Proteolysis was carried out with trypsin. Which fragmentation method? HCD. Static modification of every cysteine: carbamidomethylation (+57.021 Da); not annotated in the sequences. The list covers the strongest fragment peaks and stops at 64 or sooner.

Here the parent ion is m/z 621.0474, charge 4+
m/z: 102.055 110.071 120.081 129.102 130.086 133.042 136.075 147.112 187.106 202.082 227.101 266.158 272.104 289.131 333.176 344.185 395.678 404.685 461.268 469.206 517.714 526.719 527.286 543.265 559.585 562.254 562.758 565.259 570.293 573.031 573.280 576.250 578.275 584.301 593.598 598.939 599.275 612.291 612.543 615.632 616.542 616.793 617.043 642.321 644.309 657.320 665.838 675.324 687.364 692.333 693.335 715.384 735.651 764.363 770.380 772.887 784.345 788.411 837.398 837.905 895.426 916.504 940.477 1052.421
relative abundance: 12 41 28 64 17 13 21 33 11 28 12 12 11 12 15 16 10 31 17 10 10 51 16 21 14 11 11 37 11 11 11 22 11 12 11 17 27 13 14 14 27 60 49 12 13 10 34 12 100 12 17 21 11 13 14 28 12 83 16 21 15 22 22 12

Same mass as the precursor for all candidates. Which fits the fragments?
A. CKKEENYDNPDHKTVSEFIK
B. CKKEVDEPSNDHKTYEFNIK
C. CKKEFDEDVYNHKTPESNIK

Which one? C, CKKEFDEDVYNHKTPESNIK. Compare the matched b and y ions: 3 for A, 2 for B and 20 for C.

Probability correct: 99%
Ions assigned:
imm(E) 102.055
imm(H) 110.071
imm(F) 120.081
y1-18 129.102
y1-17 130.086
a1 133.042
imm(Y) 136.075
y1 147.112
internal SN 202.082
internal PE 227.101
internal HK 266.158
b2-17 272.104
b2 289.131
y6^2 344.185
b6-18^2 395.678
b6^2 404.685
y4 461.268
b7^2 469.206
b8-18^2 517.714
b8^2 526.719
y9^2 527.286
internal YNHK 543.265
b13^3 565.259
y5-17 573.280
b9^2 576.250
y10^2 584.301
b14^3 598.939
b14^3 iso1 599.275
p-18^4 616.542
p-17^4 616.793
p-17^4 iso1 617.043
y11-17^2 657.320
y11^2 665.838
b5-18 675.324
y6 687.364
b5 693.335
y13-17^2 764.363
y13^2 772.887
y7 788.411
y14^2 837.398
y14^2 iso1 837.905
y8 916.504
b8 1052.421